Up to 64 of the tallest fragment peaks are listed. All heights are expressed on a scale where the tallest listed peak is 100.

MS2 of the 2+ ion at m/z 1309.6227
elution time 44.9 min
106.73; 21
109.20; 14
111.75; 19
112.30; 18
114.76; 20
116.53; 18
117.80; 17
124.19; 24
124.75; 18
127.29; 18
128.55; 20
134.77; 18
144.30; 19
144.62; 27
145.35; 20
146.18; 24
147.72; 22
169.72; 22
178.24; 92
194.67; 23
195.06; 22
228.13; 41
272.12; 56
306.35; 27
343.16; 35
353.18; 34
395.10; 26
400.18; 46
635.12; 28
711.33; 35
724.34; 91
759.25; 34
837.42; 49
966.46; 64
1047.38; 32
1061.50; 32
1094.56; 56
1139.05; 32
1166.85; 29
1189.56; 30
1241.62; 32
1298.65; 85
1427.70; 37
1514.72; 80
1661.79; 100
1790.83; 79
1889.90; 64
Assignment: VQDGVTEVEFSEGFKEISNNSFR
Certainty: very strong, 99%
Molecular formula: C114H172N30O41; Calculated monoisotopic mass: 2617.2296 Da; Share of listed intensity explained: 54%; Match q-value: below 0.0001; Protein: Cell surface protein (CUC04_01265, A0A2G9IEI3); Protein positions: 95-117; Observed mass: 2617.231 Da
Annotated peaks:
  724.34 y6
  837.42 y7
  966.46 y8
  1094.56 y9
  1241.62 y10
  1298.65 y11
  1427.70 y12
  1514.72 y13
  1661.79 y14
  1790.83 y15
  1889.90 y16
  228.13 b2
  343.16 b3
  400.18 b4
  711.33 b7-H2O
  272.12 int DGV

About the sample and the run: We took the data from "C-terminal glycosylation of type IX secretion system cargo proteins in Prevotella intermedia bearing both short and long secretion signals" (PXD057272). The sample derives from Prevotella intermedia ATCC 25611 = DSM 20706. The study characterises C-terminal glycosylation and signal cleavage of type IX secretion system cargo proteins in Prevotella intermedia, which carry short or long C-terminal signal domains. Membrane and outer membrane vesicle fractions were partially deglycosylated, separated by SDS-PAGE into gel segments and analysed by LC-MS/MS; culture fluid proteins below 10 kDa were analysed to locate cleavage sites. Recorded for this sample: strain: ATCC 25611; medium: brain-heart infusion and tryptic soy broth with hemin, vitamin K and cysteine; time: 24 h growth. Digestion: trypsin. Analysis was carried out on Orbitrap Fusion Lumos.